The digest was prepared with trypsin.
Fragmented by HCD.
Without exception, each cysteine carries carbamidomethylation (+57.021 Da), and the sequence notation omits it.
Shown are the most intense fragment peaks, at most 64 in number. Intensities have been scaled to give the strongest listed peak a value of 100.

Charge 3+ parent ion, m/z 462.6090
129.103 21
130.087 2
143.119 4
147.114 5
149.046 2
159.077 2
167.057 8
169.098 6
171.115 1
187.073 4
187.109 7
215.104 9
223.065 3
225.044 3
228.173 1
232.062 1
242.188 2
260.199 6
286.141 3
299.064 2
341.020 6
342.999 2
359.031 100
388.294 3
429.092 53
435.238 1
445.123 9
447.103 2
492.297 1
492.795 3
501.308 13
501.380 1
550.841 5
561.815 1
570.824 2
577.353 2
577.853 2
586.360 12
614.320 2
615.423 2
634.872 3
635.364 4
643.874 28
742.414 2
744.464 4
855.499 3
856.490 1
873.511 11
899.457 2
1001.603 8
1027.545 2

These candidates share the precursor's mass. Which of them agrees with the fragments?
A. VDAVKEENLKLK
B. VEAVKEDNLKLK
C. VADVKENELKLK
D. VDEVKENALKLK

Option A: VDAVKEENLKLK.

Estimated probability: 99%
Ion assignments:
y1-H2O 129.103
y1-NH3 130.087
y1 147.114
a2 187.109
b2 215.104
y2-H2O 242.188
y2 260.199
b3 286.141
y3 388.294
y8-H2O 2+ 492.297
y8-NH3 2+ 492.795
y8 2+ 501.308
y4 501.380
y9 2+ 550.841
y10-H2O 2+ 577.353
y10-H2O 2+ M+1 577.853
y10 2+ 586.360
y5 615.423
y11-H2O 2+ 634.872
y11-NH3 2+ 635.364
y11 2+ 643.874
y6 744.464
y7-H2O 855.499
y7-NH3 856.490
y7 873.511
y8 1001.603